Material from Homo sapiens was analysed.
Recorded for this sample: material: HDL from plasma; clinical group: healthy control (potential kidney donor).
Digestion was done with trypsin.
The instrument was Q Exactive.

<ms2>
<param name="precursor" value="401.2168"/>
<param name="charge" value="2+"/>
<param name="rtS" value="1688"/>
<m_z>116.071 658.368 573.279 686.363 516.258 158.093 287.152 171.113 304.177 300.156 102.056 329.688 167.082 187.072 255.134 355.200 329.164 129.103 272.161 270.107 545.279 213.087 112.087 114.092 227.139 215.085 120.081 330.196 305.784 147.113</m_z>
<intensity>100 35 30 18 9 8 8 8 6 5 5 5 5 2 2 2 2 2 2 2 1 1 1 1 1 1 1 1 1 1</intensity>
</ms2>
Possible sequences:
  FRPDGLP: high
PTMs: none
Theoretical neutral mass: 800.4181 Da
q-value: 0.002
Observed mass: 800.419 Da
Order taken from the database: F1-R2, P3-D4
Assignments:
116.071,y1
304.177,b2
516.258,b4
573.279,b5
686.363,b6
287.152,b2-NH3
658.368,a6
171.113,int. GL
213.087,int. PD
270.107,int. PDG
112.087,Imm-R-NH3
120.081,Imm-F